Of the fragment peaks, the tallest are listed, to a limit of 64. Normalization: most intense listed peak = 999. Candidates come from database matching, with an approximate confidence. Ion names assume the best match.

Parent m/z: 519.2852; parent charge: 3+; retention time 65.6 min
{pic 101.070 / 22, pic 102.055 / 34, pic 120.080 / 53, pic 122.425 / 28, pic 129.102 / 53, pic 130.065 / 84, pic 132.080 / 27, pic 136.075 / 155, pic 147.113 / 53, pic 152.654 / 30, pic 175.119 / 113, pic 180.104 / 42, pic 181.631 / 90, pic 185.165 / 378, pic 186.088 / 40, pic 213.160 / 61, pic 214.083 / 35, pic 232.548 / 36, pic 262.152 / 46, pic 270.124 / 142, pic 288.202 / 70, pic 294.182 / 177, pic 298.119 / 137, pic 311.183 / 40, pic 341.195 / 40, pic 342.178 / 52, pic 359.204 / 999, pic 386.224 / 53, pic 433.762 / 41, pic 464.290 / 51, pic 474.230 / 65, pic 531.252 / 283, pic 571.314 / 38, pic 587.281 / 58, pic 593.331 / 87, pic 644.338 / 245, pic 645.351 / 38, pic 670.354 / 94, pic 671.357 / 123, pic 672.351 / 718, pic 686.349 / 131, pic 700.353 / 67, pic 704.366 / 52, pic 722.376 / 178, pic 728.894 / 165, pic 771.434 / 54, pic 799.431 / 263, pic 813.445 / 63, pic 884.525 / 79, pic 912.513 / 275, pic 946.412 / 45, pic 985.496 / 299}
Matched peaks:
175.119	y1
262.152	y2
359.204	y3
180.104	y3++
474.230	y4
531.252	y5
644.338	y6
672.351	y12++
728.894	y13++
213.160	b2
571.314	b5
686.349	b6
799.431	b7
912.513	b8
341.195	y3-H2O
342.178	y3-NH3
185.165	a2
771.434	a7
884.525	a8
Match: VISDRDLLLGDPSR 0.99
Mass error: -1.8 ppm
Matched intensity: 61%
Bonds covered: 11 of 13
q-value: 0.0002
Precursor neutral mass: 1554.834 Da
Termini: one end was not made by the enzyme
Order taken from the database: S3-R5

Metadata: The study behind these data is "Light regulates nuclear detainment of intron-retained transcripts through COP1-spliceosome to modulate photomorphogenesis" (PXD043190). The specimen is from Arabidopsis thaliana. The digest was prepared with trypsin. Fragment spectra were generated by HCD and measured on Orbitrap Fusion.